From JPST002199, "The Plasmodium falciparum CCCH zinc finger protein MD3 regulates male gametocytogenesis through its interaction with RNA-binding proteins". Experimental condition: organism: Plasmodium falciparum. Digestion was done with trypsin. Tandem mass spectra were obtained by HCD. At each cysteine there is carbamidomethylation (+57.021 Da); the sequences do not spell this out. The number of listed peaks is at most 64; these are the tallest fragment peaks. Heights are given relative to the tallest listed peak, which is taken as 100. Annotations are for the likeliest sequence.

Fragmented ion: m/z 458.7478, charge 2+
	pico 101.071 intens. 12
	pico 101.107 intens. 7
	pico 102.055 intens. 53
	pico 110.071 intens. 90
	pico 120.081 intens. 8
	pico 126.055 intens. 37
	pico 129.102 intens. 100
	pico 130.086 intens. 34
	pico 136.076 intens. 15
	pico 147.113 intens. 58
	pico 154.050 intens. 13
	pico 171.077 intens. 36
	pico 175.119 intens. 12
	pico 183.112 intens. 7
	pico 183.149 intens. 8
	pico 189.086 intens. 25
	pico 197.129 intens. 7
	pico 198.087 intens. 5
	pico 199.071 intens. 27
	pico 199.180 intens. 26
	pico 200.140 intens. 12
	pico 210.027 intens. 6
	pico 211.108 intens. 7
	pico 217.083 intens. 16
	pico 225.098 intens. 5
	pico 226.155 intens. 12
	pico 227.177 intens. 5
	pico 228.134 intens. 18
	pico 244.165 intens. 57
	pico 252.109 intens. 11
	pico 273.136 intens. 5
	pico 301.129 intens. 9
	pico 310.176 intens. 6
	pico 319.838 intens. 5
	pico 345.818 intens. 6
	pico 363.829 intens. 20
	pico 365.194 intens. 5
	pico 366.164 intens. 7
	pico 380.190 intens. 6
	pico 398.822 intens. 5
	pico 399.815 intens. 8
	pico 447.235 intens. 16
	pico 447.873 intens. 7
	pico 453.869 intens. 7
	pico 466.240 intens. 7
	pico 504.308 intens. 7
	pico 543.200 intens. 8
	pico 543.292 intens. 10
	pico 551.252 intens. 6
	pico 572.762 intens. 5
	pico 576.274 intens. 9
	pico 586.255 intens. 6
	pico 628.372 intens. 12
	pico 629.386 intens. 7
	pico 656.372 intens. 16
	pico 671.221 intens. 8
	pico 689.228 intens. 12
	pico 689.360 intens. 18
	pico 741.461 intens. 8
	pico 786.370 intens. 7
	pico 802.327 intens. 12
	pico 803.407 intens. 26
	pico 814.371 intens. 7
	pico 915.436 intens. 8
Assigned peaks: 129.102 = y1-H2O, 110.071 = H immonium, 147.113 = y1, 102.055 = E immonium, 130.086 = y1-NH3, 803.407 = y6, 228.134 = b2, 689.360 = y5, 447.235 = y3, 136.076 = Y immonium, 200.140 = a2, 576.274 = y4, 211.108 = b2-NH3, 786.370 = y6-NH3, 101.107 = K immonium, 310.176 = y2, 380.190 = internal LEH
Candidate: INLEHYK
How sure: confident
Elemental formula: C42H65N11O12 | Backbone bonds with an ion: 6 of 6 | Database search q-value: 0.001 | Order taken from the database: none